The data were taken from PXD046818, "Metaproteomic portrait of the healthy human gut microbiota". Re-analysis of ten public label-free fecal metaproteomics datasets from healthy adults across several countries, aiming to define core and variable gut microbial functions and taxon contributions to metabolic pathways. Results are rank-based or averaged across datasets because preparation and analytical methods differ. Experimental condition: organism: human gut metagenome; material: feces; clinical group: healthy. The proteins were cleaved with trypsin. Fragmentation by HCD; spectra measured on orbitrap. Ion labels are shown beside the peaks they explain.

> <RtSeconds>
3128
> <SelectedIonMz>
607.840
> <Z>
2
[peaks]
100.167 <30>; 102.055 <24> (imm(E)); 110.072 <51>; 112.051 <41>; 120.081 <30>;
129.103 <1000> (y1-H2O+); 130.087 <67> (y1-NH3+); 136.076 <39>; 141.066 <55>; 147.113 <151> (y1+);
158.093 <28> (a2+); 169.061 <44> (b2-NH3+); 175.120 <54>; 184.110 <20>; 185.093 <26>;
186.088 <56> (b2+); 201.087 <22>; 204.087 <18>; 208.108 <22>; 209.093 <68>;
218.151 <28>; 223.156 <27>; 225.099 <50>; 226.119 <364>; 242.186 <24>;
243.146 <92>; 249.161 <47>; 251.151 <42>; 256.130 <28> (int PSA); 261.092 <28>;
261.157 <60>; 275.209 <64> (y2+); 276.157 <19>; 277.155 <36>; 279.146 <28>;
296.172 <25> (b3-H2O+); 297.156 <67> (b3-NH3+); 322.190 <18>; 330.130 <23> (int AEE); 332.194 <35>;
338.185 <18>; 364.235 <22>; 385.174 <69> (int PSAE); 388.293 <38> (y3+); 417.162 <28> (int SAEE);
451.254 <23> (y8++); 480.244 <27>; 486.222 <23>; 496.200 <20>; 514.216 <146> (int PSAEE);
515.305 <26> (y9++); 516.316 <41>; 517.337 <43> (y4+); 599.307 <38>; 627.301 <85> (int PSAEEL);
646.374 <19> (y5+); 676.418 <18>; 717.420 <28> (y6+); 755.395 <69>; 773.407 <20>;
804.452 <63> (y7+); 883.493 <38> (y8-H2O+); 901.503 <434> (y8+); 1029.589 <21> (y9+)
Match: ANKPSAEELKK - 99%
PTMs: none; Formula: C52H91N15O18; Calculated mass: 1213.6667 Da; Precursor neutral mass: 1213.665 Da